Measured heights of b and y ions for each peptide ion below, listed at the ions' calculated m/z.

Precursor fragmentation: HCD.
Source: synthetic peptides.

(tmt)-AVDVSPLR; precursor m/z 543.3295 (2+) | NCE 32
175.12	440	y1
301.21	150	b1
385.26	70	y3
400.28	80	b2
472.29	50	y4
515.30	959	b3
571.36	999	y5
614.37	230	b4
686.38	130	y6
701.40	619	b5
785.45	170	y7
798.46	40	b6
911.54	230	b7

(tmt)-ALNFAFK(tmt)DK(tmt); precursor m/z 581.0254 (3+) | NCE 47
301.21	999	b1
376.28	799	y1
414.29	400	b2
424.78	30	y3^2+
491.30	240	y2
498.32	40	y4^2+
528.33	579	b3
533.84	40	y5^2+
607.37	30	y6^2+
664.39	20	y7^2+
675.40	210	b4
683.40	30	b8^2+
720.93	20	y8^2+
746.44	180	b5
848.56	30	y3
893.51	60	b6
995.63	30	y4
1066.67	30	y5
1213.73	20	y6

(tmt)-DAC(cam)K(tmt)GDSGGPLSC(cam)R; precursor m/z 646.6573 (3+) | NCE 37
175.12	478	y1
335.15	87	y2
345.20	434	b1
416.23	130	b2
422.18	87	y3
467.27	130	b4^2+
495.78	43	b5^2+
553.29	999	b6^2+
576.26	87	b3
596.81	87	b7^2+
625.32	174	b8^2+
632.32	130	y5
653.83	912	b9^2+
681.85	87	y11^2+
689.34	87	y6
702.35	174	b10^2+
746.36	130	y7
758.90	261	b11^2+
761.87	87	y12^2+
797.39	348	y13^2+
802.41	130	b12^2+
833.39	912	y8
882.43	217	b13^2+
948.42	217	y9
1005.44	174	y10

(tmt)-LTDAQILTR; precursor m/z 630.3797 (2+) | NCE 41
175.12	669	y1
276.17	110	y2
343.25	250	b1
389.25	100	y3
444.30	110	b2
502.33	70	y4
559.33	809	b3
630.37	989	b4
701.43	819	y6
758.42	999	b5
816.46	100	y7
871.51	230	b6
917.51	200	y8
984.59	50	b7

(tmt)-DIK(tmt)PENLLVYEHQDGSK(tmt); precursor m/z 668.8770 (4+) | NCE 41
345.20	130	b1
376.28	200	y1
408.27	170	b3^2+
450.74	70	y6^2+
458.28	50	b2
463.31	80	y2
515.26	10	y7^2+
520.33	460	y3
521.32	230	b5^2+
578.34	769	b6^2+
634.88	999	b7^2+
637.36	30	b12^3+
691.43	869	b8^2+
718.39	10	b14^3+
740.96	390	b9^2+
763.41	200	y5
815.54	60	b3
822.49	70	b10^2+
887.01	50	b11^2+
900.47	70	y6
1029.52	20	y7
1155.68	20	b6
1192.58	20	y8
1268.76	20	b7
1291.65	10	y9
1381.85	20	b8

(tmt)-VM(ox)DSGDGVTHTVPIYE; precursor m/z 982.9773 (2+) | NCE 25
311.12	174	y2
521.26	956	y4
591.30	87	b3
620.33	87	y5
622.79	130	b10^2+
673.32	565	b11^2+
722.85	999	b12^2+
771.38	130	b13^2+
827.92	391	b14^2+
850.38	130	b6
909.45	304	b15^2+
1006.47	43	b8
1107.52	43	b9
1115.57	43	y10
1345.63	43	b11
1444.69	217	b12

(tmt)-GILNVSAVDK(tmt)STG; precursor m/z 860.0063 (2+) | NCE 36
287.19	549	b1
400.28	819	b2
513.36	529	b3
621.38	999	y4
627.40	819	b4
726.47	380	b5
728.45	200	b10^2+
736.40	260	y5
771.97	150	b11^2+
813.50	280	b6
822.49	60	b12^2+
835.47	150	y6
884.54	210	b7
906.51	160	y7
983.61	160	b8
993.54	360	y8
1092.61	120	y9
1098.64	350	b9
1206.65	170	y10
1319.74	160	y11
1432.82	10	y12

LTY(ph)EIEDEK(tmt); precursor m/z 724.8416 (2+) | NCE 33
215.14	150	b2
376.28	470	y1
458.17	220	b3
505.32	430	y2
587.21	579	b4
620.35	599	y3
668.30	30	y8^2+
700.30	60	b5
749.39	999	y4
862.47	460	y5
991.51	250	y6
1234.54	160	y7

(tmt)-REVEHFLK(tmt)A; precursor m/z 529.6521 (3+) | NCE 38
193.64	20	b1^2+
258.16	130	b2^2+
307.69	30	b3^2+
354.24	10	y4^2+
372.22	659	b4^2+
386.27	80	b1
422.77	140	y5^2+
440.75	999	b5^2+
447.31	709	y2
514.28	559	b6^2+
536.82	10	y7^2+
560.40	899	y3
570.82	250	b7^2+
614.38	30	b3
707.47	539	y4
743.42	230	b4
844.52	130	y5
880.48	120	b5
973.57	10	y6
1027.55	30	b6
1072.64	10	y7
1140.64	30	b7

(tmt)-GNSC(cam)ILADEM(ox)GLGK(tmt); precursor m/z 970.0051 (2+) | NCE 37
287.19	300	b1
376.28	549	y1
401.23	420	b2
433.30	979	y2
488.27	350	b3
546.38	220	y3
603.40	529	y4
648.30	999	b4
750.44	30	y5
761.38	689	b5
874.47	529	b6
879.48	60	y6
945.50	250	b7
994.51	20	y7
1060.53	579	b8
1065.54	30	y8
1178.63	20	y9
1189.57	160	b9

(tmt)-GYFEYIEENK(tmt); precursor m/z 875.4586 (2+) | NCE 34
287.19	500	b1
376.28	999	y1
450.26	519	b2
490.32	500	y2
597.32	280	b3
619.36	380	y3
726.37	749	b4
748.40	410	y4
861.49	410	y5
889.43	569	b5
1002.51	290	b6
1024.55	230	y6
1131.56	230	b7
1153.59	110	y7
1260.60	80	b8
1300.66	80	y8
1374.64	90	b9

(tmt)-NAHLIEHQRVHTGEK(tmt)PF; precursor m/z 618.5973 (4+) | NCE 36
263.14	410	y2
276.66	999	b3^2+
333.20	460	b4^2+
344.21	80	b1
389.74	120	b5^2+
415.25	390	b2
443.58	70	b9^3+
454.26	200	b6^2+
522.29	230	b11^3+
522.79	40	b7^2+
552.31	899	b3
555.98	30	b12^3+
565.30	40	y12^3+
572.32	30	y8^2+
574.98	50	b13^3+
586.82	90	b8^2+
603.00	80	y13^3+
620.40	120	y3
640.69	50	y14^3+
664.87	80	b9^2+
665.39	240	b4
714.41	280	b10^2+
737.08	300	b15^3+
769.43	40	b16^3+
778.48	80	b5
782.94	569	b11^2+
806.46	210	y5
847.45	669	y12^2+
903.99	559	y13^2+
907.51	260	y6
926.49	80	b14^2+
960.54	180	y14^2+
1044.57	70	y7

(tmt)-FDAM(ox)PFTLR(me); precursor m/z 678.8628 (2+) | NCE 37
189.13	999	y1
302.22	110	y2
377.24	240	b1
403.27	30	y3
492.27	639	b2
550.33	10	y4
563.30	290	b3
710.34	190	b4
865.46	20	y7
954.46	10	b6
1055.51	20	b7

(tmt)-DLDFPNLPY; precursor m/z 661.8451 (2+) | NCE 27
182.08	10	y1
279.13	999	y2
392.22	30	y3
458.28	10	b2
573.31	140	b3
603.31	20	y5
720.38	380	b4
817.43	10	b5
931.47	519	b6
1044.56	879	b7